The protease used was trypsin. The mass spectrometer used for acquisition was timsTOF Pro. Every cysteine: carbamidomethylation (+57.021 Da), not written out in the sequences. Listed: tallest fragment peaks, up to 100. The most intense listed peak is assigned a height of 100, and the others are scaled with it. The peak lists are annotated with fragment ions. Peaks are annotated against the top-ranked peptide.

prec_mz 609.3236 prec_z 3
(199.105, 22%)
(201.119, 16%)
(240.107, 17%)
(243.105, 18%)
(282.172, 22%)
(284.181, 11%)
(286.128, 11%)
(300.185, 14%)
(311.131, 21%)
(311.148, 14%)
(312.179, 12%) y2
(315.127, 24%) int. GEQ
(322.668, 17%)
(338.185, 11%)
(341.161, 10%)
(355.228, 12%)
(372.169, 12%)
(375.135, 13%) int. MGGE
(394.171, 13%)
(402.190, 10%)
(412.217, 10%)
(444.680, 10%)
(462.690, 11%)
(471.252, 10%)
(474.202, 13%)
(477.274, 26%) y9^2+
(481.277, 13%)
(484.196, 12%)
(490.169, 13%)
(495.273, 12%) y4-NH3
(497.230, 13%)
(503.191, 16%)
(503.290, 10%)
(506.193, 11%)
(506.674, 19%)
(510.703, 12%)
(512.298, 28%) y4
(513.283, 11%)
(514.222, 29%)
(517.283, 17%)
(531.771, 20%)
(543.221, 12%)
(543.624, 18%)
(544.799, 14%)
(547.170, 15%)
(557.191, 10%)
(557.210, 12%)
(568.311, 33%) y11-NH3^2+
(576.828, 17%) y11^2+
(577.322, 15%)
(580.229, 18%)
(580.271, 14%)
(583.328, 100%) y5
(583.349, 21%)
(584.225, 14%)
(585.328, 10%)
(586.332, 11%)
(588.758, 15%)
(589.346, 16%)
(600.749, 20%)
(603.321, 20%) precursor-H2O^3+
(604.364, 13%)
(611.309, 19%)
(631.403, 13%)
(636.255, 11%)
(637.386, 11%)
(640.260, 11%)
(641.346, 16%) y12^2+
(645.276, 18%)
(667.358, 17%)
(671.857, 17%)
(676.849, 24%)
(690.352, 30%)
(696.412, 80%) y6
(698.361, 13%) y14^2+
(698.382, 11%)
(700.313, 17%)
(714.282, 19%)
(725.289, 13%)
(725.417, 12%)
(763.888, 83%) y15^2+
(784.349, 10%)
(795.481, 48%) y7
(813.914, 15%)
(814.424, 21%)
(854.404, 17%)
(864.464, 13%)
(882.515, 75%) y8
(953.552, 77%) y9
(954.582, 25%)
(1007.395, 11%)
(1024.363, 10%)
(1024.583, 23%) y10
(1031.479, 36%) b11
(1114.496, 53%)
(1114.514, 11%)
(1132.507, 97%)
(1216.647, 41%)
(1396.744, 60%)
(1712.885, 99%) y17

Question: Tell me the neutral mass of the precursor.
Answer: Applying (m/z − 1.00728) × 3 yields 1824.949 Da.

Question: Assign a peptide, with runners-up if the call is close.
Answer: ISVMGGEQAASVLATVHR
How sure: 0.99
Next best: nothing close

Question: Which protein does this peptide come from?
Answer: Methylcrotonyl-CoA carboxylase carboxyl transferase subunit (CCNA_02252, A0A0H3CBL1), residues 442 to 459.